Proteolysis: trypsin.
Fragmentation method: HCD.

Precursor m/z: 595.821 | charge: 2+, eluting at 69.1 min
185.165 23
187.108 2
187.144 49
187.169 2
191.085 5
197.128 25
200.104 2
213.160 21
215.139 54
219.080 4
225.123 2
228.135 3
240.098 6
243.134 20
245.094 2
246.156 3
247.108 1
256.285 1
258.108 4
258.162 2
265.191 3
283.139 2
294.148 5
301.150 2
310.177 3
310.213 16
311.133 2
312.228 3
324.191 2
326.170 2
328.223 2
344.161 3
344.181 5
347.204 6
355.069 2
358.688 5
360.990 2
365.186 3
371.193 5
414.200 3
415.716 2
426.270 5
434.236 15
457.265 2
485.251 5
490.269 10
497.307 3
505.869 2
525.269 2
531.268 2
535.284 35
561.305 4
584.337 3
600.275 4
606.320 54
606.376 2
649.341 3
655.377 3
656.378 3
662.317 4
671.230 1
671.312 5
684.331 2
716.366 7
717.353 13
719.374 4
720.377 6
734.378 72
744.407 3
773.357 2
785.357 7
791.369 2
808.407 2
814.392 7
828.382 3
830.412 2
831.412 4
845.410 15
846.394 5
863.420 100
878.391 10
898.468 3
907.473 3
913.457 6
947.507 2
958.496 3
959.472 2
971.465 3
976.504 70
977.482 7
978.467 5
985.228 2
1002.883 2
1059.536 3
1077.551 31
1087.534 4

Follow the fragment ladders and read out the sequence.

The 2+ precursor at m/z 595.821 corresponds to a neutral mass of 1189.627 Da.

y series, C-terminal residue first, counted from water plus a proton (19.018):
y2 246.156: +227.138 = a gap that fits A + R, or L/I + N, or Q + V (order open)
y3 347.204: +101.048 = T
y4 434.236: +87.032 = S
y5 535.284: +101.048 = T
y6 606.320: +71.036 = A
y7 734.378: +128.058 = Q
y8 863.420: +129.042 = E
y9 976.504: +113.084 = L/I
y10 1077.551: +101.047 = T
Step from the final y ion to the whole peptide (MH+): 113.08 = L/I

b series | from N-terminus | start H+ (1.007):
b2 215.139: +214.132 = a gap that fits L/I + T (order open)
b3 328.223: +113.084 = L/I
b4 457.265: +129.042 = E

Putting the steps together: LTLEQATST<gap 227.138>. This is not a full sequence. L is written for L/I.

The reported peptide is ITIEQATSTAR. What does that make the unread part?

227.138: AR, 227.138 by calculation
The peptide's calculated mass is 1189.630 Da.

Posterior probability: 0.99
Fragment assignments:
187.14	a2
197.13	b2-H2O
200.10	int QA
215.14	b2
225.12	int IE-H2O
240.10	int EQ-H2O
243.13	int IE
246.16	y2
258.11	int EQ
283.14	int QAT-H2O
301.15	int QAT
310.21	b3-H2O
326.17	int TIE-H2O
328.22	b3
344.18	int TIE
347.20	y3
358.69	y7-H2O(2+)
371.19	int IEQ
434.24	y4
457.27	b4
535.28	y5
606.32	y6
716.37	y7-H2O
717.35	y7-NH3
734.38	y7
845.41	y8-H2O
846.39	y8-NH3
863.42	y8
958.50	y9-H2O
959.47	y9-NH3
976.50	y9
1059.54	y10-H2O
1077.55	y10
Probable second peptide in the scan: VLVSEGDPVM(+15.99)K, 2+, precursor 595.31. Ions: b2 213.16, y2 294.15, b3 312.23, y4 490.27, y6 662.32, y8 878.39